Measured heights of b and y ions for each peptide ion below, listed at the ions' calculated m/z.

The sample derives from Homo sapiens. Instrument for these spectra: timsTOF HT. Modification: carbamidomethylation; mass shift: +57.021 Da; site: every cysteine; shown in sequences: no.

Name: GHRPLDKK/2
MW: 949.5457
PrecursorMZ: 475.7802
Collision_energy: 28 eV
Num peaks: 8
275.208 96 y2
351.189 44 b3
503.319 42 y4
561.326 65 b5
600.372 71 y5
676.353 100 b6
756.473 43 y6
804.448 84 b7

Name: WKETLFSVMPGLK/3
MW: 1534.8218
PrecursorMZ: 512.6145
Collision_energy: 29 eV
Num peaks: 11
317.218 22 y3
329.682 30 b5^2+
414.271 100 y4
446.732 29 b7^2+
545.272 30 b4
545.312 53 y5
644.380 26 y6
658.356 14 b5
731.412 37 y7
878.480 27 y8
991.525 14 b8

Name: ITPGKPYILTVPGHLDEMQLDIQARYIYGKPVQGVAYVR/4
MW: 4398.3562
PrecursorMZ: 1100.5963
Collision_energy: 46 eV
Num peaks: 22
494.782 92 y9^2+
497.308 68 b5
594.361 54 b6
664.378 45 y6
794.466 73 b15^2+
851.980 57 b16^2+
870.508 40 b8
982.021 44 b18^2+
984.544 31 y17^2+
988.557 34 y9
1041.086 100 y18^2+
1102.593 44 b20^2+
1155.142 47 y20^2+
1160.106 47 b21^2+
1183.708 26 b11
1216.648 45 b22^2+
1284.691 58 y22^2+
1349.213 24 y23^2+
1406.726 65 y24^2+
1463.268 31 y25^2+
1531.798 27 y26^2+
1608.835 76 y28^2+